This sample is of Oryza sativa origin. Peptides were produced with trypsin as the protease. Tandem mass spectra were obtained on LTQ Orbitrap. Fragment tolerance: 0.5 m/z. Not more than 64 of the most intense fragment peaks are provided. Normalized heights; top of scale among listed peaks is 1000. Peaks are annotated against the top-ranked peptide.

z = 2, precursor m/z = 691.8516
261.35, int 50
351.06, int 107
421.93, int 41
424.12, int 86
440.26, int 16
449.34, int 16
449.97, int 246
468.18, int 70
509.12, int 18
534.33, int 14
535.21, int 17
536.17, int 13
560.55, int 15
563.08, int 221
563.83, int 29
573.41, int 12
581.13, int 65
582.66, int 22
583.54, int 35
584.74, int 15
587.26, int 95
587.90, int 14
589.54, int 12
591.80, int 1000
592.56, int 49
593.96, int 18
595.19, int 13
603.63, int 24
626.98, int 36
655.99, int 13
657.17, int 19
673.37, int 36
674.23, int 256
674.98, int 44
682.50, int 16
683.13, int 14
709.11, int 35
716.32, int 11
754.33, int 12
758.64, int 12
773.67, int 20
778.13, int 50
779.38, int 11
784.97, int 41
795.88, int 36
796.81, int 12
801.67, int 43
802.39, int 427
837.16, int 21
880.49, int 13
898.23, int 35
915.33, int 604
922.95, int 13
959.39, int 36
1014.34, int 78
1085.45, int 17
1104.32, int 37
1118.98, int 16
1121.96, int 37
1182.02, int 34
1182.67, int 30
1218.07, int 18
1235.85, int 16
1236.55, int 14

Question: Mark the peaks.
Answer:
424.12 → y3+ +YNK
587.26 → y4+ +Y
674.23 → y5+ +S
802.39 → y6+ +Q
915.33 → y7+ +I
1014.34 → y8+ +V
1182.67 → y10+ +PA
591.80 → y10++
468.18 → b5+
581.13 → b6+ +I
709.11 → b7+ +Q
959.39 → b9+ +SY
898.23 → y7-NH3+
351.06 → b4-H2O+
449.97 → b5-H2O+
563.08 → b6-H2O+
1104.32 → b10-H2O+

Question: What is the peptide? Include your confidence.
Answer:
1. EAPAVIQSYYNK (prob. 0.99)

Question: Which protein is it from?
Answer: Cytochrome c oxidase subunit Vb (Os06g0142700, A3B8A7), residues 84 to 95.

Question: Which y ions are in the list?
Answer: y3, y4, y5, y6, y7, y8 and y10.

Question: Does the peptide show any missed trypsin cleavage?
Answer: No.

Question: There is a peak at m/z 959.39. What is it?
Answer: Peak at m/z 959.39, assigned b9+: the first 9 residues (EAPAVIQSY), charge 1+.